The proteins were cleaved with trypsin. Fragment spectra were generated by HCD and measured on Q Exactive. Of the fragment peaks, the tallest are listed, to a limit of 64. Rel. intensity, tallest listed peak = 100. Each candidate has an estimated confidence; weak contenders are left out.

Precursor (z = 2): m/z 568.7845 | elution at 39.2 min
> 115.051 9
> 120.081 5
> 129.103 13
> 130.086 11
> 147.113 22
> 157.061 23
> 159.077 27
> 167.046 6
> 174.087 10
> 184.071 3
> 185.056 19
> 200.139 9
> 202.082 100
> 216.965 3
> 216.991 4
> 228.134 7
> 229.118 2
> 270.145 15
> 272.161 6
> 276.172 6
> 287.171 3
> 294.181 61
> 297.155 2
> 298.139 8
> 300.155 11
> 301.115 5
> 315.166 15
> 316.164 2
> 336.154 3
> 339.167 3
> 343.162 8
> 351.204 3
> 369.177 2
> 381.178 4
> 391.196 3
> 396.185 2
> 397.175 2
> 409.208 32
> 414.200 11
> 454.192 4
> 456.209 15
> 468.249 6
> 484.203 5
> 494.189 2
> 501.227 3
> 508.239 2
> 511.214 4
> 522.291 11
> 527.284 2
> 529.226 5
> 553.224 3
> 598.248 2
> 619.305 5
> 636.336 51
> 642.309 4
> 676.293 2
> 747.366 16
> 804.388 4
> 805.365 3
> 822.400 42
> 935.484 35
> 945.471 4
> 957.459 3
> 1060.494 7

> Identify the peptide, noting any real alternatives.
SNLE(+57.02)NIDFK
Reliability: probable, 90%

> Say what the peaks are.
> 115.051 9 [?]
> 120.081 5 [F immonium]
> 129.103 13 [y1-H2O]
> 130.086 11 [y1-NH3]
> 147.113 22 [y1]
> 157.061 23 [?]
> 159.077 27 [?]
> 167.046 6 [?]
> 174.087 10 [a2]
> 184.071 3 [b2-H2O]
> 185.056 19 [b2-NH3]
> 200.139 9 [internal NL-CO]
> 202.082 100 [b2]
> 216.965 3 [?]
> 216.991 4 [?]
> 228.134 7 [internal NL]
> 229.118 2 [internal ID]
> 270.145 15 [?]
> 272.161 6 [internal LE(+57.02)-CO]
> 276.172 6 [y2-H2O]
> 287.171 3 [a3]
> 294.181 61 [y2]
> 297.155 2 [b3-H2O]
> 298.139 8 [b3-NH3]
> 300.155 11 [internal LE(+57.02)]
> 301.115 5 [internal E(+57.02)N]
> 315.166 15 [b3]
> 316.164 2 [?]
> 336.154 3 [?]
> 339.167 3 [?]
> 343.162 8 [internal NID]
> 351.204 3 [?]
> 369.177 2 [?]
> 381.178 4 [?]
> 391.196 3 [y3-H2O]
> 396.185 2 [internal NLE(+57.02)-H2O]
> 397.175 2 [?]
> 409.208 32 [y3]
> 414.200 11 [internal NLE(+57.02)]
> 454.192 4 [?]
> 456.209 15 [?]
> 468.249 6 [y7^2]
> 484.203 5 [b4-NH3]
> 494.189 2 [?]
> 501.227 3 [b4]
> 508.239 2 [?]
> 511.214 4 [?]
> 522.291 11 [y4]
> 527.284 2 [internal LE(+57.02)NI]
> 529.226 5 [internal E(+57.02)NID]
> 553.224 3 [?]
> 598.248 2 [b5-NH3]
> 619.305 5 [y5-NH3]
> 636.336 51 [y5]
> 642.309 4 [?]
> 676.293 2 [?]
> 747.366 16 [?]
> 804.388 4 [y6-H2O]
> 805.365 3 [?]
> 822.400 42 [y6]
> 935.484 35 [y7]
> 945.471 4 [?]
> 957.459 3 [?]
> 1060.494 7 [?]

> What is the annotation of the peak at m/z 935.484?
m/z 935.484, ion y7, the last 7 residues (LENIDFK), charge 1+.